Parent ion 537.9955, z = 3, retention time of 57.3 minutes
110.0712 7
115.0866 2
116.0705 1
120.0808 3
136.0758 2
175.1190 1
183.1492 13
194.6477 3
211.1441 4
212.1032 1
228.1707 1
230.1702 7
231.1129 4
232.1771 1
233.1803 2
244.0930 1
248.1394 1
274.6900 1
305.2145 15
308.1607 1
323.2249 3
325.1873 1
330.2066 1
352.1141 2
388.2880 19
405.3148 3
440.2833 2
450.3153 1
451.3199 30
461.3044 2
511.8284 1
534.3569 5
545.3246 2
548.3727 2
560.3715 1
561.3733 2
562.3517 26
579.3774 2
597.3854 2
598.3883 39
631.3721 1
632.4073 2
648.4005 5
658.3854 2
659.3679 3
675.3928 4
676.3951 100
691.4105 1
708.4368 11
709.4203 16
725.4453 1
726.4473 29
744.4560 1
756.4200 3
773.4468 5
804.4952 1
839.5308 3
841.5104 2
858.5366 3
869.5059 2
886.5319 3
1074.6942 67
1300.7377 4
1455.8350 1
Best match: (tmtpro)-KENPLQFK(tmtpro)
Chance of being right: 60%
Competing matches: K(tmtpro)ENPLQFK(tmtpro) (35%)
Same sequence; the site is what is uncertain.
Taxon: Rattus norvegicus | Precursor neutral mass: 1610.965 Da
Annotation for the leading candidate:
mz,ion
120.0808,imm F
183.1492,int(PL-CO)
211.1441,int(PL)
212.1032,int(NP)
244.0930,int(EN)
305.2145,whole tag
325.1873,int(NPL)
405.3148,a1
451.3199,y1
534.3569,a2
545.3246,b2-NH3
562.3517,b2
598.3883,y2
648.4005,a3
658.3854,b3-H2O
659.3679,b3-NH3
676.3951,b3
708.4368,y3-H2O
709.4203,y3-NH3
726.4473,y3
756.4200,b4-NH3
773.4468,b4
839.5308,y4
858.5366,a5
869.5059,b5-NH3
886.5319,b5

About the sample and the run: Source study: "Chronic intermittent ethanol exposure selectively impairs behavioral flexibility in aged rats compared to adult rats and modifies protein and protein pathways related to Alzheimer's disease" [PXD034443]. In terms of species, the sample is from Rattus norvegicus. Recorded for this sample: material: hippocampus; time: young adult (8 weeks old at start); tmt mix: ethanol gavage and water gavage rats; fraction: 8. Digestion was done with trypsin. The measurements were made on Q Exactive HF.